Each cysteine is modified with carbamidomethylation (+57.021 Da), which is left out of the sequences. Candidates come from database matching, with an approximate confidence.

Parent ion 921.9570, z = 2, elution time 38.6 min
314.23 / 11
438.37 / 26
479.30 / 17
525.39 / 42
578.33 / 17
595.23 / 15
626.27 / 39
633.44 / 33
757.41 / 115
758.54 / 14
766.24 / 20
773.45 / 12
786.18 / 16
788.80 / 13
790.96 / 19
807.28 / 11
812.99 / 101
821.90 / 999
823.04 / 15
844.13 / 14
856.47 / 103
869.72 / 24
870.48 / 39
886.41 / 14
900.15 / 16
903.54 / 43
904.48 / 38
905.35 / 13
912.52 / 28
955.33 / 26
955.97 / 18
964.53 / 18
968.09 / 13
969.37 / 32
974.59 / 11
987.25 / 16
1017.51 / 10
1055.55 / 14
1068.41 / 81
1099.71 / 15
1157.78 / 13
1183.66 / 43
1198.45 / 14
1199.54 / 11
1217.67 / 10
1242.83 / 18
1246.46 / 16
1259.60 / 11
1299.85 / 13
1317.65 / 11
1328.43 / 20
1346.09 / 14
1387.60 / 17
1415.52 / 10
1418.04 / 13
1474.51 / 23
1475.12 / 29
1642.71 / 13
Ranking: {"SIPAGAYDLVVMTSM(ox)SGK": "99%"}
Theoretical neutral mass: 1841.8903 Da
Precursor mass error: +4.9 ppm
Share of listed intensity explained: 69%
Cleavages seen: 8 of 17
Protein: Copper amine oxidase-like N-terminal domain-containing protein (CLNEO_01590, A0A136WHZ4)
Species: Anaerotignum neopropionicum
Measured neutral mass: 1841.899 Da
Stretches of unproven order: S1-I2, P3-Y7, V11-M12, M15-K18
Labelled peaks: 821.90 y16^2; 757.41 y7 or b8-H2O; 856.47 y8; 812.99 y16-H2O^2; 1068.41 y10; 1183.66 y11; 525.39 y5; 626.27 y6; 870.48 b9-H2O; 969.37 b10-H2O; 438.37 y4; 955.33 y9; 869.72 y17-H2O^2

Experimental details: Organisms in this study: Acetobacterium wieringae and Anaerotignum neopropionicum DSM 3847. Sample conditions: strain: Acetobacterium wieringae strain JM + Anaerotignum neopropionicum DSM 3847; material: cell pellet; treatment: carbon monoxide with 20 mM acetate; medium: basal medium with 1 mM formate, 0.1 g/L yeast extract, 20 mM acetate, CO/N2/CO2 (50:30:20) headspace; time: day 4; extract: SDS lysate, in-gel trypsin digest; fraction: gel slice 1. Protein cleavage by trypsin. Measured on LTQ Orbitrap (CID). Fragment masses are of low resolution, good to about 0.5 m/z.